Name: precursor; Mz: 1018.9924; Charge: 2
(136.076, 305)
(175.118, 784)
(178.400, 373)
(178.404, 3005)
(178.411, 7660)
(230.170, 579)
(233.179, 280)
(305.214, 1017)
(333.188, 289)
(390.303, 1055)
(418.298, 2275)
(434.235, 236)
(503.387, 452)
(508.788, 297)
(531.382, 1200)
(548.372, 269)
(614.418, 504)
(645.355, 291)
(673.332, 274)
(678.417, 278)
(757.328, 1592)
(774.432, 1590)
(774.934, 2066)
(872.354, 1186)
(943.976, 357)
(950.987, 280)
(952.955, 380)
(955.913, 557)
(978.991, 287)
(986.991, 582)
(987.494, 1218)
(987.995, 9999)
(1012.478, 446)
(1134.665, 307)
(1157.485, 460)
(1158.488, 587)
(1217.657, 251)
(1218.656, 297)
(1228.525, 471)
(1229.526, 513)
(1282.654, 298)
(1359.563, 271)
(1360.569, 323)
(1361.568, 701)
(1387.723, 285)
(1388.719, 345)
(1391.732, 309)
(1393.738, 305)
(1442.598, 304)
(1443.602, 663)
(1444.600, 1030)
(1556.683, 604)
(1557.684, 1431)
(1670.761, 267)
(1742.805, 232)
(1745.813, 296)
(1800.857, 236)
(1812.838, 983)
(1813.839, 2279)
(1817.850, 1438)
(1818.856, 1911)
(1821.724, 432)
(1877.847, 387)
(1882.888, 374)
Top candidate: [+304.2071]-LLM[+15.9949]MAGIDDC[+57.0215]YTSAR
Probability correct: 0.99
Next best: none
Modified residues: a TMTpro tag on the N-terminus, oxidation on M3 and carbamidomethylation on C10; Elemental formula: C79[13C]7H142N20[15N]2O28S3; Calculated mass: 2035.9702 Da; Error: +0.0 ppm; Matched intensity: 26%; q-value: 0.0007; Protein: Small ribosomal subunit protein uS5 (RPS2, P15880); Residues: 213-227; Protein's organism: Homo sapiens; Observed mass: 2035.970 Da
Fragment matches: 175.118 y1 | 333.188 y3 | 434.235 y4 | 757.328 y6 | 872.354 y7 | 1157.485 y10 | 1228.525 y11 | 1359.563 y12 | 418.298 b1 | 531.382 b2 | 678.417 b3 | 1442.598 y13-CH4SO | 614.418 b3-CH4SO | 390.303 a1 | 503.387 a2 | 986.991 precursor-CH4SO++ | 136.076 Y immonium | 305.214 whole tag | 987.494 precursor-CH4SO++ 13C | 1158.488 y10 13C | 1229.526 y11 13C | 1360.569 y12 13C

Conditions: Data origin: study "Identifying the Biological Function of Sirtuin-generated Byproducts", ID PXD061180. In terms of species, the sample is from Homo sapiens. Recorded for this sample: strain: HCT116; material: cell lysate; extract: soluble fraction after 48-58 °C heat gradient; multiplexed treatments: water control, O-acetyl-ADP-ribose, ADP-ribose, nicotinamide, NAD, AMP (1 mM each). The protein sample was treated with trypsin for digestion. The mass spectrometer used was Orbitrap Fusion Lumos, with HCD as the fragmentation method.